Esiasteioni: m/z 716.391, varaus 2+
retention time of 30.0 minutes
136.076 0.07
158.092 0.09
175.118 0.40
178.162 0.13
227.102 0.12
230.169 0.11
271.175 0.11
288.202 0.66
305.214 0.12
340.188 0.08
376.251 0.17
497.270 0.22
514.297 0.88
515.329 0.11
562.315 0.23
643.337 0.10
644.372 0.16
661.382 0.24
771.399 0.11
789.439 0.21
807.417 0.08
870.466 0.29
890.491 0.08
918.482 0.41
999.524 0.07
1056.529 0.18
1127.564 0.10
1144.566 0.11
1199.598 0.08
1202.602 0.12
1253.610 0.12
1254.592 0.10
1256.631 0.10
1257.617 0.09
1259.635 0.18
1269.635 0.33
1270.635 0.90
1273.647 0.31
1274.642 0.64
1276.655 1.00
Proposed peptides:
1. (+304.21)-AGEVQEPELR (99%)
Modified residues: a TMTpro tag on the N-terminus
Formula: C55[13C]7H103N15[15N]2O21
Intensity explained: 49%
Bond coverage: 7 of 9
Protein's organism: Homo sapiens
Precursor neutral mass: 1430.767 Da
What each peak is: y1-NH3 (158.092), y1 (175.118), internal-EP (227.102), y2-NH3 (271.175), y2 (288.202), whole tag (305.214), internal-PEL (340.188), b1 (376.251), y4-NH3 (497.270), y4 (514.297), b3 (562.315), y5 (643.337), b4 (661.382), y6 (771.399), b5 (789.439), y7 (870.466), a6 (890.491), b6 (918.482), y9 (1056.529)

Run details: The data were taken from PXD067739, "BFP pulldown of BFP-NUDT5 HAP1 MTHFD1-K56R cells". organism=Homo sapiens. Experimental condition: strain: HAP1; material: cells; genotype: MTHFD1 K56R; extract: BFP pulldown. Proteolysis was carried out with trypsin. Acquisition: HCD on Orbitrap Fusion Lumos.